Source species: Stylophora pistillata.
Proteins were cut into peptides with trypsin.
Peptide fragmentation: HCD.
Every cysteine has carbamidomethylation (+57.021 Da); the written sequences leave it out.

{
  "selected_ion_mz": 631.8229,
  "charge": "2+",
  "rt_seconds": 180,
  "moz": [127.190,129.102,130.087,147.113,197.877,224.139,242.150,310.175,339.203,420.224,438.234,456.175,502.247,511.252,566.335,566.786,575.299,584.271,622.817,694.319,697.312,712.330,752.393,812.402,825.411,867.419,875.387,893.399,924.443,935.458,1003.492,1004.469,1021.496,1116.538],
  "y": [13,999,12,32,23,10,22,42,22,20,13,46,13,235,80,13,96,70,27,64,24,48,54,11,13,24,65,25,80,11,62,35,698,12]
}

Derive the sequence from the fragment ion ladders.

The precursor's neutral mass is 1261.631 Da, given m/z 631.8229 and charge 2+.

y-ion series, C-terminus onward, starting at 19.018 (water plus a proton):
y1 147.113: +128.095 = K
y2 310.175: +163.062 = Y
y3 438.234: +128.059 = Q
y4 566.335: +128.101 = K
y6 752.393: +186.058 = possibly A + D, or E + G (order not shown)
y7 867.419: +115.026 = D
y8 924.443: +57.024 = G
y9 1021.496: +97.053 = P
From the end of the y ladder to the whole peptide (MH+): 241.14 = possibly L/I + Q (order not shown)

b series read N-terminus first; origin at a proton (1.007):
b2 242.150: +241.143 = possibly L/I + Q (order not shown)
b3 339.203: +97.053 = P
b5 511.252: +172.049 = possibly D + G (order not shown)
b? 697.312: +186.060 = possibly W, or A + D, or E + G (order not shown)
b? 825.411: +128.099 = K
b? 1116.538: +291.127 = possibly Q + Y (order not shown)
From the end of the b ladder to the whole peptide (MH+, less water): 128.09 = K

That gives <241.143>PGD<186.060>KQYK; these steps do not settle the rest.

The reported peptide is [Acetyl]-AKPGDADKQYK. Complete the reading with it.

Gap 241.143 -> [Acetyl]-AK (241.143)
Gap 186.060 -> AD (186.064)
Whole peptide: calculated 1261.630 Da, measured 1261.631.

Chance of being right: 99%
Assigned peaks: y1-H2O = 129.102 | y1-NH3 = 130.087 | y1 = 147.113 | b2-H2O = 224.139 | b2 = 242.150 | y2 = 310.175 | b3 = 339.203 | y3-H2O = 420.224 | y3 = 438.234 | internal PGDAD = 456.175 | y9-H2O++ = 502.247 | b5 = 511.252 | y4 = 566.335 | y10-NH3++ = 566.786 | y10++ = 575.299 | internal PGDADK = 584.271 | p-H2O++ = 622.817 | b7 = 697.312 | y6 = 752.393 | b8 = 825.411 | y7 = 867.419 | y8 = 924.443 | b9-H2O = 935.458 | y9-H2O = 1003.492 | y9-NH3 = 1004.469 | y9 = 1021.496 | b10 = 1116.538